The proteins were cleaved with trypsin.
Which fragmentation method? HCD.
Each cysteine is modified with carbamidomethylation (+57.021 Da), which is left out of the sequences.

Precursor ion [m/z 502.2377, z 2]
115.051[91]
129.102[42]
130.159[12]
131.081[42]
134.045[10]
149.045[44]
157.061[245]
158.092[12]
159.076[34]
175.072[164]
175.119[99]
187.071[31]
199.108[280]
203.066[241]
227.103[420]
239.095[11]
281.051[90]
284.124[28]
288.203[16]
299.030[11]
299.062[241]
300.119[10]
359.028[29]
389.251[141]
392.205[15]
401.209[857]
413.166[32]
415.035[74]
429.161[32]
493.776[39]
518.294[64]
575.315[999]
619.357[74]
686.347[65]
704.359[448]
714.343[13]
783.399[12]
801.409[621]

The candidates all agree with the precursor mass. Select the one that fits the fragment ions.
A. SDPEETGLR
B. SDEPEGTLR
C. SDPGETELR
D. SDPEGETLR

Candidate D.

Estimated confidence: confident, 99%
Identified fragments:
- y1, 175.119
- y2, 288.203
- y3, 389.251
- y4, 518.294
- y5, 575.315
- y6, 704.359
- y7, 801.409
- y7(2+), 401.209
- b2, 203.066
- b3, 300.119
- b4, 429.161
- y1-17, 158.092
- y6-18, 686.347
- y7-18, 783.399
- y7-18(2+), 392.205
- a2, 175.072
- int(EG-28), 159.076
- int(EG), 187.071
- int(PE-28), 199.108
- int(PE), 227.103
- int(PEG), 284.124
- int(PEGE), 413.166